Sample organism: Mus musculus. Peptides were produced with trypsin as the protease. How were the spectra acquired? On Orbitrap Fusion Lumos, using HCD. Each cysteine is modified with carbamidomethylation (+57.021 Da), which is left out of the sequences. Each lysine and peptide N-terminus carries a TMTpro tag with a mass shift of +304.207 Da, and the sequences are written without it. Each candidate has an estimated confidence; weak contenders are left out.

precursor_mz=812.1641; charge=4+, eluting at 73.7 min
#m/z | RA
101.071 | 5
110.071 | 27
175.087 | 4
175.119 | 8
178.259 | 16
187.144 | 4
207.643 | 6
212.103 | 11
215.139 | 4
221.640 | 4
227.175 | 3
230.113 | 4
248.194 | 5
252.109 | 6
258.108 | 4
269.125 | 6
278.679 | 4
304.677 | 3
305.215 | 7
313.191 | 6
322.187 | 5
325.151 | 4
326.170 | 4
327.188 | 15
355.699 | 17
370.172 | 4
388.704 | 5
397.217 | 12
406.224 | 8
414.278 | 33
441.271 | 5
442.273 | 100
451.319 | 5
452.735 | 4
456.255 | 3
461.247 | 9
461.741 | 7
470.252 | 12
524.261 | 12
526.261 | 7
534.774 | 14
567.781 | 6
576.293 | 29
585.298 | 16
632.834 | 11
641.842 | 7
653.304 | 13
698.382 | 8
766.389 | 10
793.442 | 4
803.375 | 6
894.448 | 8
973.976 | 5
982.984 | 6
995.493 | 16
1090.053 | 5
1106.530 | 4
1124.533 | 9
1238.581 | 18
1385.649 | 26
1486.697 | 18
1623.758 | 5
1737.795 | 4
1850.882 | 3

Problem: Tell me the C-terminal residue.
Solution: It is arginine (R).

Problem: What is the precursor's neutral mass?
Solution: 3244.627 Da, the result of (m/z minus 1.00728) times 4.

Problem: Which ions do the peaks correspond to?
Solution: y1 +R at 175.119; y2 +F at 322.187; y3 +W(ox) at 524.261; y4 +E at 653.304; y5 +I at 766.389; y6 +Q at 894.448; y7 +T at 995.493; y8 +E at 1124.533; y9 +N at 1238.581; y10 +F at 1385.649; y11 +T at 1486.697; y12 +H at 1623.758; y13 +N at 1737.795; y14 +L at 1850.882; b1 +H at 442.273; b1++ at 221.640; b3++ +PN at 327.188; b4++ +G at 355.699; b5++ +T at 406.224; b6++ +Q at 470.252; b7++ +E at 534.774; b8++ +T at 585.298; b9++ +I at 641.842; b10++ +L at 698.382; y8-H2O at 1106.530; y12-H2O++ at 803.375; y15-NH3++ at 973.976; b5-H2O++ at 397.217; b6-H2O++ at 461.247; b6-NH3++ at 461.741; b7-NH3++ at 526.261; b8-H2O++ at 576.293; b9-H2O++ at 632.834; a1 at 414.278; internal TI-CO at 187.144; internal PN at 212.103; internal TI at 215.139; internal IL at 227.175; internal TQ at 230.113; internal NH at 252.109; internal QE at 258.108; internal PNG at 269.125; internal PNGT at 370.172; Q immonium at 101.071; H immonium at 110.071; tag ion at 305.215

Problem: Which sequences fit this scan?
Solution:
#1 HPNGTQETILLNHTFNETQIEW(ox)FR: probable, 90%

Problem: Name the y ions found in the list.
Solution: y1, y2, y3, y4, y5, y6, y7, y8, y9, y10, y11, y12, y13 and y14.

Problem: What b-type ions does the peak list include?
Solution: b1, b3, b4, b5, b6, b7, b8, b9 and b10.

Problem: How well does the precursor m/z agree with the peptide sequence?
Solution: Computed m/z 812.1629, giving +1.4 ppm error.

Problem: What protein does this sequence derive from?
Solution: Aconitate hydratase, mitochondrial (Aco2, Q99KI0), residues 744 to 767.